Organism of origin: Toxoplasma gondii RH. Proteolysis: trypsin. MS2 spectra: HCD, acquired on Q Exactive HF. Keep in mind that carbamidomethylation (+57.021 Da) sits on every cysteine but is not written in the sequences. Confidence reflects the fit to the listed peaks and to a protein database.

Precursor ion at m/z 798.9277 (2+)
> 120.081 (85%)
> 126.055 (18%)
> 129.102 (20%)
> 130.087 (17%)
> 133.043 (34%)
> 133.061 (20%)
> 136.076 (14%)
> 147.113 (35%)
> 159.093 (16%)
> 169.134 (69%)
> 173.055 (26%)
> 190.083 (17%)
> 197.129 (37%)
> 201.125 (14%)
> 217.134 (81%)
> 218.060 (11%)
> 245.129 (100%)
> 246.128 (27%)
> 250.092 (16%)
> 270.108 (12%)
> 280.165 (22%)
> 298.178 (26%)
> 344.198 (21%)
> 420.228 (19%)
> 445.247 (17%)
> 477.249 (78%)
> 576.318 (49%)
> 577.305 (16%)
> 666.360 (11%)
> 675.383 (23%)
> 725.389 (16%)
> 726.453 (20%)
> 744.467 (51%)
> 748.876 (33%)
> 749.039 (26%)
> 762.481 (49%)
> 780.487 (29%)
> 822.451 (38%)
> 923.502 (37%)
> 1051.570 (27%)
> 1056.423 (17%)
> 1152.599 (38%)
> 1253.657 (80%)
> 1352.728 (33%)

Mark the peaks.
imm. F 120.081 | y1-H2O 129.102 | y1-NH3 130.087 | imm. C(cam) 133.043 | y1 147.113 | int PV-CO 169.134 | int PV 197.129 | int VT 201.125 | a2 217.134 | int GC 218.060 | b2 245.129 | int PVT-H2O 280.165 | int PVT 298.178 | b3 344.198 | y3 420.228 | b4 445.247 | y4 477.249 | y5 576.318 | y6 675.383 | y13^2 725.389 | y7 822.451 | y8 923.502 | y9 1051.570 | y10 1152.599 | y11 1253.657 | y12 1352.728

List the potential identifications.
FPVTTQTFVVGCIK - confident